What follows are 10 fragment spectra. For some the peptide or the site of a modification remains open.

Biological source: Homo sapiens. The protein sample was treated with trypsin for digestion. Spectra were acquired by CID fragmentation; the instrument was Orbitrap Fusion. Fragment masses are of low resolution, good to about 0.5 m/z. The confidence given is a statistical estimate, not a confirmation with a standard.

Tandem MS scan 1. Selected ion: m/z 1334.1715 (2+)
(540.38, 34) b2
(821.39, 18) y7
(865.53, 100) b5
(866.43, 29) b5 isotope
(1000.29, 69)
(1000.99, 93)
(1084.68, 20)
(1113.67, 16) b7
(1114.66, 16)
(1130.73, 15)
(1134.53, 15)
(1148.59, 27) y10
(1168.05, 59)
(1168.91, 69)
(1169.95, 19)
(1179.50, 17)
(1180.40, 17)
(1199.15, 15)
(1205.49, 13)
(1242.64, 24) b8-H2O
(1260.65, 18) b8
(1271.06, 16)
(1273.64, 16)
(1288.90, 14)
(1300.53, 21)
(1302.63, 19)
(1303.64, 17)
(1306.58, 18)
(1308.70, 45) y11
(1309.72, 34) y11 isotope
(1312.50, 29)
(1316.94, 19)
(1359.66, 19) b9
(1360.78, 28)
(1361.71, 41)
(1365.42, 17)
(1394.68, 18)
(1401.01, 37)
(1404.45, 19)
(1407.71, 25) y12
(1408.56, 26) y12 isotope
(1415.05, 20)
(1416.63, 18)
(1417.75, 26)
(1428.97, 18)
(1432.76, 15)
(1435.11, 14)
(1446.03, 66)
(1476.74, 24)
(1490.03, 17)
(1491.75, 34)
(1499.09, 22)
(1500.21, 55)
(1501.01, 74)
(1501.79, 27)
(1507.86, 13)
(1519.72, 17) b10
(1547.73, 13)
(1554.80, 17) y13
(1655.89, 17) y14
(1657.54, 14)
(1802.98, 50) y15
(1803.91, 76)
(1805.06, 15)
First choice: (tmt)-FYPLDFTFVC(cam)PTEIIAFSDR
Match confidence: very likely, 90%
Could also be: none found
Explained intensity: 28%
Protein's organism: Homo sapiens
Termini: one end was not made by the enzyme
Stretches of unproven order: F1-Y2, P3-D5, P11-E13, I14-R20

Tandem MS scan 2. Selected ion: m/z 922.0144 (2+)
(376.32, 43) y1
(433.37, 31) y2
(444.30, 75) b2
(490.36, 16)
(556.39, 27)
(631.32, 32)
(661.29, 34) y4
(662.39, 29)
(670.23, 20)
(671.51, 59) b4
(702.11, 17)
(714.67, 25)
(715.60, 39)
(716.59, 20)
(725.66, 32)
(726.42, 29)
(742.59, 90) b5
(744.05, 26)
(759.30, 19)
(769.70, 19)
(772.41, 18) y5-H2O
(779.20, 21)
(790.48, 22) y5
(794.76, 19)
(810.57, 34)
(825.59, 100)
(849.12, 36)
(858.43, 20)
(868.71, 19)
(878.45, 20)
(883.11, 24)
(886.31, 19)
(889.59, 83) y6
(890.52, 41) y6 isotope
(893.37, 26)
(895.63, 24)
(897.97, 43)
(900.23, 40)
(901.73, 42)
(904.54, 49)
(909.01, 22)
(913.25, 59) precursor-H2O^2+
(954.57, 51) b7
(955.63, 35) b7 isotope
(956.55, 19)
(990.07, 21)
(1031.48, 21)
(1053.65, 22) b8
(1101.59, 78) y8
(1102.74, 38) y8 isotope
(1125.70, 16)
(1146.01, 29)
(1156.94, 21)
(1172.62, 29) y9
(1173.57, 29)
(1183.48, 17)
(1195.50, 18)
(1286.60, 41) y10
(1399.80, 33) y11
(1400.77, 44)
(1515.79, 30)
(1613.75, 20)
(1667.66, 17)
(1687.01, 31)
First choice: (tmt)-VDINAPDVEVQ(deam)GK(tmt)
Match confidence: very likely, 95%
Could also be: none found
Explained intensity: 42%
Protein's organism: Homo sapiens
Stretches of unproven order: V1-D2, P6-D7, V10-Q11

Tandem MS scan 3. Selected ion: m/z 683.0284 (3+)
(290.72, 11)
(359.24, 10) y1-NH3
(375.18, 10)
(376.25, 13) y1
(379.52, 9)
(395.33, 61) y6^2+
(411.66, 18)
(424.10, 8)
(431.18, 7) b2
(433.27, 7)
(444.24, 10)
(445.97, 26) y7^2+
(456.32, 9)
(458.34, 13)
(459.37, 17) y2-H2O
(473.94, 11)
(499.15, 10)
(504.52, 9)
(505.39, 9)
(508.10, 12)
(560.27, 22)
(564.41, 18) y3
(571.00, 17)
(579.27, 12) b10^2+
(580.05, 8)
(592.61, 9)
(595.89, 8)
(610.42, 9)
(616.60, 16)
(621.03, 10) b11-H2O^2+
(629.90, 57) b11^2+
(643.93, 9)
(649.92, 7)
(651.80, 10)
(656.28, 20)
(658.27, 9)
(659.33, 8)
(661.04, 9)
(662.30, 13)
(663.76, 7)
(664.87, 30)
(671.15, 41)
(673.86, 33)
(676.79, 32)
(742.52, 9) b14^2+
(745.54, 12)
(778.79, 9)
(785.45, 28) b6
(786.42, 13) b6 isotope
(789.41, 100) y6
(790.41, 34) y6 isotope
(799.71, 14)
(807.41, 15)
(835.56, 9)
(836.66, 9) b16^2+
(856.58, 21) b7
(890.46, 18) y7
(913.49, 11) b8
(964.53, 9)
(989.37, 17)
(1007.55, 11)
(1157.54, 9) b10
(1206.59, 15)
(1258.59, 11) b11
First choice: (tmt)-SNPSAVAGN(deam)ETPGASTK(tmt)
Match confidence: likely, 80%
Could also be: (tmt)-SN(deam)PSAVAGNETPGASTK(tmt), long shot, 10%
The doubt is over which residue is modified.
Protein's organism: Homo sapiens

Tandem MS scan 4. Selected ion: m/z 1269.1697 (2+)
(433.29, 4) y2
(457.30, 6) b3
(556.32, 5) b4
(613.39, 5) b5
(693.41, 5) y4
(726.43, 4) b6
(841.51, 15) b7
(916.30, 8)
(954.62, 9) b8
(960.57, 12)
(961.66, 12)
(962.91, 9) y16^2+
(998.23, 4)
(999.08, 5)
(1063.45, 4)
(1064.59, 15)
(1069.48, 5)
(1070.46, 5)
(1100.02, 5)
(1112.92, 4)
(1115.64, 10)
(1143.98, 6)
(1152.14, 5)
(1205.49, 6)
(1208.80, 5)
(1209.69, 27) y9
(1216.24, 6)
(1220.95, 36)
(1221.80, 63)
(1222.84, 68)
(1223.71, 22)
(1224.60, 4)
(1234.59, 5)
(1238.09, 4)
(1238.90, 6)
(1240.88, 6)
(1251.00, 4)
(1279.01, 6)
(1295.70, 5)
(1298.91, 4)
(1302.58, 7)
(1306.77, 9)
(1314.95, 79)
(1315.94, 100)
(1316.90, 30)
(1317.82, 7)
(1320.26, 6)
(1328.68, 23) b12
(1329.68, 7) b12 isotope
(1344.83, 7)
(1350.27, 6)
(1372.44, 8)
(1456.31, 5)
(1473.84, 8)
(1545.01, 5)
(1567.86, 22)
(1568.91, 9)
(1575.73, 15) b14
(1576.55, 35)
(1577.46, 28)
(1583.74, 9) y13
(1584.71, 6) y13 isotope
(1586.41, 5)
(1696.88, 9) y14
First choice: (tmt)-GAVVGIDLGTTN(deam)SC(cam)VAVMEGK(tmt)
Match confidence: very likely, 90%
Could also be: none found
Explained intensity: 18%
Protein's organism: Homo sapiens
Stretches of unproven order: G1-V3, G9-N12, S13-C14, V15-V17, M18-E19, G20-K21

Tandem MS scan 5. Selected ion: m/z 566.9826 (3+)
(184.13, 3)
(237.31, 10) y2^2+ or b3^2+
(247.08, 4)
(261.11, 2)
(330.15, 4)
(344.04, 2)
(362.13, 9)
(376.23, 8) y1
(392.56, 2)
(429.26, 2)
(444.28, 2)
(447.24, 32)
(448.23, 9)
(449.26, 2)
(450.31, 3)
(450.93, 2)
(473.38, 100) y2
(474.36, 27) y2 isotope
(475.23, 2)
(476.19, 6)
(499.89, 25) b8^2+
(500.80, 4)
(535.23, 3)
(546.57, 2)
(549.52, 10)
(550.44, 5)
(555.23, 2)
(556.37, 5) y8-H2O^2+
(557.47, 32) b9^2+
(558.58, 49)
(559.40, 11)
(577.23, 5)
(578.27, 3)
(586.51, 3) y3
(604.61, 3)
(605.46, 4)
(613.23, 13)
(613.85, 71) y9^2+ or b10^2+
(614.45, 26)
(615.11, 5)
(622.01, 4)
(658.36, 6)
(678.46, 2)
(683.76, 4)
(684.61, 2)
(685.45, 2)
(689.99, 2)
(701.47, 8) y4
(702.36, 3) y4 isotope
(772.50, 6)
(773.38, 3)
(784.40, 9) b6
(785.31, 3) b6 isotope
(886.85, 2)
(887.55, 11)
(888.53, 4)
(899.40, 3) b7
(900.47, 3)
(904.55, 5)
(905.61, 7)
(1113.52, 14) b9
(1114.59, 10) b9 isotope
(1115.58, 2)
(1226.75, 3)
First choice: (tmt)-GEGPDVDVN(deam)LPK(tmt)
Match confidence: near certain, 98%
Could also be: none found
Explained intensity: 52%
Protein's organism: Homo sapiens
Stretches of unproven order: G1-V6

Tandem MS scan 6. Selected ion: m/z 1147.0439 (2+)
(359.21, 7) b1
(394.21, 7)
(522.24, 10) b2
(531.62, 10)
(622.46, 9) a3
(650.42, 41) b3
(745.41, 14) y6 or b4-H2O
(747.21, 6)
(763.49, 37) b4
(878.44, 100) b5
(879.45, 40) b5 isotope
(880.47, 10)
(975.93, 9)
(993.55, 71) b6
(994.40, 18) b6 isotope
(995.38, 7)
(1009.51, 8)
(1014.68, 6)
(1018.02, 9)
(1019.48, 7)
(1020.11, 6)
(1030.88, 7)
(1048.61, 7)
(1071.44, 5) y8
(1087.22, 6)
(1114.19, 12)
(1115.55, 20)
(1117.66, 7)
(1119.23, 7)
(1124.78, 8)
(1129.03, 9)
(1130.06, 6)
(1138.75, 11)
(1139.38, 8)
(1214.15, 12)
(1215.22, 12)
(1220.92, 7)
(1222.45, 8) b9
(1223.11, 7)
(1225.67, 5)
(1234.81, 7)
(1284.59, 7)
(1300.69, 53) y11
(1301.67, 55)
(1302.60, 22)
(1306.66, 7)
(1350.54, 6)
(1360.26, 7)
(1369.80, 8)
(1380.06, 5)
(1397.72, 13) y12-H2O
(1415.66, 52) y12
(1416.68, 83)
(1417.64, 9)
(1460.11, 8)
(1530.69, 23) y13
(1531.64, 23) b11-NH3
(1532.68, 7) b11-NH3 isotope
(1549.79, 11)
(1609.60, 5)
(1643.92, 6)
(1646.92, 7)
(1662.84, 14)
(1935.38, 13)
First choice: (tmt)-EYQLN(deam)DSAAYYLNDLDR
Match confidence: near certain, 99%
Could also be: none found
Explained intensity: 50%
Stretches of unproven order: S7-A9, Y10-R17

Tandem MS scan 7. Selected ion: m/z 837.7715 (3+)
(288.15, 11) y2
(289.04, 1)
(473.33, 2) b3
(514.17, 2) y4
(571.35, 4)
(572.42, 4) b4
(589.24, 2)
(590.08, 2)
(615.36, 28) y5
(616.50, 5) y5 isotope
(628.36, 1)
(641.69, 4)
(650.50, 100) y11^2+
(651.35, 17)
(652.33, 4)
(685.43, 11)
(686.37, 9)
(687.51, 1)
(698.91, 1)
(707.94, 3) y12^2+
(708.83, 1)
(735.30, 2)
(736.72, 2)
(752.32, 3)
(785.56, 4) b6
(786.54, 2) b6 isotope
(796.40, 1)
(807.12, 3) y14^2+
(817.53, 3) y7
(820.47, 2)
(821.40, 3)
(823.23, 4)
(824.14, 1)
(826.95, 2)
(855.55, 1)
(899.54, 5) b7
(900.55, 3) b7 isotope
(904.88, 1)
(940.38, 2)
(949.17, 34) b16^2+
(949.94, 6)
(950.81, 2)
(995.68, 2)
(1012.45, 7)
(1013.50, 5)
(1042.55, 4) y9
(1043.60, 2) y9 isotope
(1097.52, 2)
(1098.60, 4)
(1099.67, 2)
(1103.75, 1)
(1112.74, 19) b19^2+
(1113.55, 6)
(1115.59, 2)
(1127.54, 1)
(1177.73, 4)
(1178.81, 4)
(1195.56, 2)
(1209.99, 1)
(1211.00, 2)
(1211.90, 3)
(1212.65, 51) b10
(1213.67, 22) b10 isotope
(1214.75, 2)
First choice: (tmt)-GSVVNVNPTN(deam)TRPQSDTPEIR
Match confidence: near certain, 98%
Could also be: none found
Explained intensity: 68%
Protein's organism: Homo sapiens
Stretches of unproven order: G1-V3, N5-V6, P8-T9, T11-R12, P13-Q14, S15-D16, P18-E19, I20-R21

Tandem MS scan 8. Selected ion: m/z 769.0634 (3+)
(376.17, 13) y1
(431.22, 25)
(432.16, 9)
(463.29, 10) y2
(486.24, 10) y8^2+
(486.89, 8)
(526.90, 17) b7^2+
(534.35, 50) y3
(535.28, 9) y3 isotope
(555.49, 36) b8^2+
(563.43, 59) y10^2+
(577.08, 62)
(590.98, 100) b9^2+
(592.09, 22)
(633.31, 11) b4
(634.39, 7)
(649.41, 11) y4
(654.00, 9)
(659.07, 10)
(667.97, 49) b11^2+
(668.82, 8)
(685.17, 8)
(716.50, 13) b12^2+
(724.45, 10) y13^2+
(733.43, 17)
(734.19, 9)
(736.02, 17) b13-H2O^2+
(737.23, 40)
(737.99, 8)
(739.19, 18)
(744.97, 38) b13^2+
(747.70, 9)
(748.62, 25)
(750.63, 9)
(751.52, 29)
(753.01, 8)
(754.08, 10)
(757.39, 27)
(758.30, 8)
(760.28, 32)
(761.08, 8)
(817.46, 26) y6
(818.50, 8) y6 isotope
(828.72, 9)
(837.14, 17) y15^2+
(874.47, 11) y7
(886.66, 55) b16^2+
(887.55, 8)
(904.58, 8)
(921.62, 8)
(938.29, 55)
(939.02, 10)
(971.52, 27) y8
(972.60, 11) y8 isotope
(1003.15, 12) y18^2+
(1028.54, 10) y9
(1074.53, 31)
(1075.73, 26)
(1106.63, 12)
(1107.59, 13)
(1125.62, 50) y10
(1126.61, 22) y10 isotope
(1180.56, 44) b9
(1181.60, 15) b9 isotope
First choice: (tmt)-ATC(cam)APQH(cam)GAPGPGPADASK(tmt)
Match confidence: likely, 75%
Could also be: none found

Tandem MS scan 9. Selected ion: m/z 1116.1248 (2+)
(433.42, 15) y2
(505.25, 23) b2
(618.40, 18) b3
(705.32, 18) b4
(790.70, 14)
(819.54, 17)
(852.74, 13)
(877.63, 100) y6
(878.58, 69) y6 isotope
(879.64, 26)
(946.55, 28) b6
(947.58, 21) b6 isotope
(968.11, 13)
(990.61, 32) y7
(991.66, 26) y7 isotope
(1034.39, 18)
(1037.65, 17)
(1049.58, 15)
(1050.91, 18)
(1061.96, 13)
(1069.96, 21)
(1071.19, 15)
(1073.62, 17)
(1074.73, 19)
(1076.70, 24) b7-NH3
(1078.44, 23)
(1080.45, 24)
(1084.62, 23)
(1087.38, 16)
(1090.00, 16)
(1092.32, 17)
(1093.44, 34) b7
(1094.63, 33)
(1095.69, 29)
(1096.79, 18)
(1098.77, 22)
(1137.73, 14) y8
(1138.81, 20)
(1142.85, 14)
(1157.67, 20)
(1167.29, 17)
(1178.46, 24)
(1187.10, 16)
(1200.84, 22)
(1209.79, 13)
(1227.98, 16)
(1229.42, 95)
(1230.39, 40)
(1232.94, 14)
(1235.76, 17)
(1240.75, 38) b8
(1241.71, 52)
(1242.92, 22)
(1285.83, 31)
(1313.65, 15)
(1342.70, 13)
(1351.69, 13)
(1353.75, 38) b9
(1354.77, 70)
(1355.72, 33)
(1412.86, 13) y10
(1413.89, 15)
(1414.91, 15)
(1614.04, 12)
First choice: (tmt)-C(cam)DISLQFFLPFSLGK(tmt) as its M+1 isotope
Match confidence: near certain, 99%
Could also be: none found
Explained intensity: 32%
Protein's organism: Homo sapiens
Stretches of unproven order: C1-D2, P10-L13, G14-K15

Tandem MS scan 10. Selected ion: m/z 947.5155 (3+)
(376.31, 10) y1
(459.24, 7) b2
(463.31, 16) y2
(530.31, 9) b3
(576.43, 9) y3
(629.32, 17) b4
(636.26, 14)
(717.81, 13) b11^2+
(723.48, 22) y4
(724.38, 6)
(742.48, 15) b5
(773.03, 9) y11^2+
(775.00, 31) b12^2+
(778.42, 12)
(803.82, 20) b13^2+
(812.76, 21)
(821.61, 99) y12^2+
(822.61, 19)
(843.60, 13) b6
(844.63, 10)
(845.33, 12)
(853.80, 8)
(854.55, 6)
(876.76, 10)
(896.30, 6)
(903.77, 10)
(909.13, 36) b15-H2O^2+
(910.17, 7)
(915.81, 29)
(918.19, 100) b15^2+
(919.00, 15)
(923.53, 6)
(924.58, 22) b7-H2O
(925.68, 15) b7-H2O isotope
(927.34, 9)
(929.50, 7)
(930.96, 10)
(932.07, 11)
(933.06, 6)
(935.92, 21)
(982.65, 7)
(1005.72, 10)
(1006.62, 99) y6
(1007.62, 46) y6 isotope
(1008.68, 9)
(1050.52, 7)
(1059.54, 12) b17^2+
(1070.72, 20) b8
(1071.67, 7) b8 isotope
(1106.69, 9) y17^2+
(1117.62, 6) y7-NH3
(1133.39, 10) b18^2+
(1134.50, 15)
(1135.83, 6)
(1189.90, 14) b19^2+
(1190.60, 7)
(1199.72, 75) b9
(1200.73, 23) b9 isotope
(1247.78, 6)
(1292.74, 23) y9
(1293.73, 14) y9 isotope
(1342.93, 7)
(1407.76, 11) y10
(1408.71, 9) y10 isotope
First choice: (tmt)-TQAVLTVQEPHDGTQPWFISK(tmt)
Match confidence: near certain, 99%
Could also be: none found
Explained intensity: 72%
Protein's organism: Homo sapiens
Stretches of unproven order: T1-Q2, V7-Q8, T14-Q15, P16-W17